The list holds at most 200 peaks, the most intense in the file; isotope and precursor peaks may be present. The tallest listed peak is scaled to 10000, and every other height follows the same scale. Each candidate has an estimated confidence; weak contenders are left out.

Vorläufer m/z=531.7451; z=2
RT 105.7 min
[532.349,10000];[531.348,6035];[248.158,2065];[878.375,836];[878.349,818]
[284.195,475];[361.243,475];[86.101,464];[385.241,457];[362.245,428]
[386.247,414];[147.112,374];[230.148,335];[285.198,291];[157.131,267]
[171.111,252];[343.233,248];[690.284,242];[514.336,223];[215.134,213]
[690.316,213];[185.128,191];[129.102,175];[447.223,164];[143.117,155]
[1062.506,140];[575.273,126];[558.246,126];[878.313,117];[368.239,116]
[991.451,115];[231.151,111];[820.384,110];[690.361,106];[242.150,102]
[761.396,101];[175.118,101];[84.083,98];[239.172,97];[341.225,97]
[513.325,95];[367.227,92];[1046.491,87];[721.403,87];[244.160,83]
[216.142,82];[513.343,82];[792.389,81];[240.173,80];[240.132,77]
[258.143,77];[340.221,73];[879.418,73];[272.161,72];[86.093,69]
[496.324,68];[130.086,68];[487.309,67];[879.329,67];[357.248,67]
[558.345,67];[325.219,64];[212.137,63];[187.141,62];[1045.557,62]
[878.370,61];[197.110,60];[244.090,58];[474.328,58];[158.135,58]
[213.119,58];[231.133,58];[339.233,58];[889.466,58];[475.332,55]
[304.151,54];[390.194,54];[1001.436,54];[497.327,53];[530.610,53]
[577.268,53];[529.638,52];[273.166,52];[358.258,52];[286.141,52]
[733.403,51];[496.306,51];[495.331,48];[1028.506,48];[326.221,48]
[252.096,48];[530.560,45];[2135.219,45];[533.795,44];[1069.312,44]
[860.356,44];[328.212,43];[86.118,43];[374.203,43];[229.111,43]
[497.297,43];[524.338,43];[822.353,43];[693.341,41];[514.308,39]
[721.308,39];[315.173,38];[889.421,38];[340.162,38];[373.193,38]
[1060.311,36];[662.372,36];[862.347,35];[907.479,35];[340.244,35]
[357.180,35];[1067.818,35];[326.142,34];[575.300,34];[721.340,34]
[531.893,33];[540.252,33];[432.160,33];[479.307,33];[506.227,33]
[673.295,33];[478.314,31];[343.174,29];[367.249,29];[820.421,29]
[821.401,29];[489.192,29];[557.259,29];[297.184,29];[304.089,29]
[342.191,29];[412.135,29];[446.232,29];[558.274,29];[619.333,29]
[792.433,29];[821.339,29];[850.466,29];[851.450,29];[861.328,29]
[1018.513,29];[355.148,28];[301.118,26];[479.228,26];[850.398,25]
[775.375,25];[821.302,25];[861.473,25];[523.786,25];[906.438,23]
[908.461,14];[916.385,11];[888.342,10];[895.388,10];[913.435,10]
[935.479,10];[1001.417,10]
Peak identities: 147.112 y1 +K, 390.194 y3 +NE, 447.223 y4 +G, 575.273 y5 +Q, 690.316 y6 +D, 821.339 y7 +M, 878.370 y8 +G, 991.451 y9 +L, 185.128 b2 +AL, 242.150 b3 +G, 373.193 b4 +M, 673.295 b7 +DQG, 916.385 b9 +NE, 129.102 y1-H2O, 130.086 y1-NH3, 258.143 y2-H2O, 557.259 y5-H2O, 558.246 y5-NH3, 860.356 y8-H2O, 861.328 y8-NH3, 157.131 a2, 158.135 a2 13C
Leading candidate: ALGMDQGNEK (fairly high, 90%)
Modifications: none
Theoretical neutral mass: 1061.4812 Da
Precursor mass error: -5.2 ppm
Bonds covered: 8 of 9
Source protein: Plasminogen-binding N-terminal domain-containing protein (HG562_04365, A0AAE7PB67)
Protein positions: 342-351
Organism: Helicobacter pylori
Neutral mass: 1061.476 Da
Probably mixed in: GREYALAQR/2 at m/z 532.28, with 175.118 y1, 343.174 b3, 690.361 b6, 721.403 y6, 761.396 b7

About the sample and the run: Protease for the digest: trypsin.